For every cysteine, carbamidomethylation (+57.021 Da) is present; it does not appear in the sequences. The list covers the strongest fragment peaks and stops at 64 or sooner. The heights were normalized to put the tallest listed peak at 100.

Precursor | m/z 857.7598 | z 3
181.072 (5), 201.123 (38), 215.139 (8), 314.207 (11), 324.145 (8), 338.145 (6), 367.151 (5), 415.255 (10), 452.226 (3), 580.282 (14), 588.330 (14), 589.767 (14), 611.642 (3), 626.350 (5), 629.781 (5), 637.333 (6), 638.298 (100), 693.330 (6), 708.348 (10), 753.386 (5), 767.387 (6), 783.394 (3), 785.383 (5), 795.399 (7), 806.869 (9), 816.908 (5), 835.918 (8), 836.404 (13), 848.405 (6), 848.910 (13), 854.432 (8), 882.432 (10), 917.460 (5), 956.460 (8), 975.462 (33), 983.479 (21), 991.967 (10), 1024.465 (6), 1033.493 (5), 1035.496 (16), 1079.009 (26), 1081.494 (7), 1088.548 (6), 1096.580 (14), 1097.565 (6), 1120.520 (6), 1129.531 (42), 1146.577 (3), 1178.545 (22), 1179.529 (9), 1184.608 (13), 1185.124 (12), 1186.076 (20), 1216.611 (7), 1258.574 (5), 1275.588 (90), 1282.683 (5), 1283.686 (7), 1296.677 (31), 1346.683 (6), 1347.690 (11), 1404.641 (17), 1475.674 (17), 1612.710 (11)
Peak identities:
* 452.23 = y4
* 580.28 = y6 +GA
* 708.35 = y7 +Q
* 836.40 = y8 +Q
* 1024.47 = y10 +GM
* 1081.49 = y11 +G
* 1178.55 = y12 +P
* 589.77 = y12^2+
* 1275.59 = y13 +P
* 638.30 = y13^2+
* 1404.64 = y14 +E
* 1475.67 = y15 +A
* 1612.71 = y16 +H
* 806.87 = y16^2+
* 956.46 = y19^2+ +SIV
* 991.97 = y20^2+ +A
* 1035.50 = y21^2+ +S
* 1079.01 = y22^2+ +S
* 1129.53 = y23^2+ +T
* 1186.08 = y24^2+ +L
* 201.12 = b2 +SL
* 314.21 = b3 +L
* 415.26 = b4 +T
* 1296.68 = b13
* 1258.57 = y13-NH3
* 629.78 = y13-NH3^2+
* 983.48 = y20-NH3^2+
* 1120.52 = y23-H2O^2+
* 215.14 = LT internal
* 338.15 = HAE internal
Shortlist:
1. SLLTSSASIVHAEPPGGMQQGAGGYR (near certain)
Mods: none; Chemical formula: C109H175N33O37S; Monoisotopic mass: 2570.2547 Da; Error: +1.1 ppm; Share of listed intensity explained: 69%; From protein: POU domain, class 3, transcription factor 2 (POU3F2, P20265); Location: 10-35; Observed mass: 2570.258 Da

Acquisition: Sample source (organism): Homo sapiens. Dissociation method: HCD.